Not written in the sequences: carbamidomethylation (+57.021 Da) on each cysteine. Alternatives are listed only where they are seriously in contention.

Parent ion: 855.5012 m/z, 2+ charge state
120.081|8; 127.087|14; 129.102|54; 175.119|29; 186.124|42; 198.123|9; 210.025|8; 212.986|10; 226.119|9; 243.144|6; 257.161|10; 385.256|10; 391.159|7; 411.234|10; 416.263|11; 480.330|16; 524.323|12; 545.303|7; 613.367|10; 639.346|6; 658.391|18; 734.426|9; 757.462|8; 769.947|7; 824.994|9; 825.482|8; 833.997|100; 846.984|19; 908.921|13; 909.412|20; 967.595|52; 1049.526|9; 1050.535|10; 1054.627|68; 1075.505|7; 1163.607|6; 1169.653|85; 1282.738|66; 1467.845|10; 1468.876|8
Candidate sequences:
- K[Carbamyl]AGKIDSPLVLEQLR | 50%
- [Carbamyl]-KAGKIDSPLVLEQLR | 30%
Protein match: Myosin motor domain-containing protein (DPMN_026642, A0A9D4RDQ0)
Taxon: Dreissena polymorpha
Peak labels (best match): y1 = 175.119, y3 = 416.263, y4 = 545.303, y5 = 658.391, y6 = 757.462, y8 = 967.595, y9 = 1054.627, y10 = 1169.653, y11 = 1282.738, y13 = 1467.845, y13++ = 734.426, y14++ = 769.947, b2 = 243.144, b2-NH3 = 226.119, b4-NH3 = 411.234, b5-NH3 = 524.323, b6-NH3 = 639.346, precursor-NH3++ = 846.984, internal GK = 186.124, internal AGK = 257.161

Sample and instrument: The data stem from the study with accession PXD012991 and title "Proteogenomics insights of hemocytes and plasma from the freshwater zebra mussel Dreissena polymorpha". The sample derives from Dreissena polymorpha. The protease here was trypsin. The spectra were recorded on Q Exactive.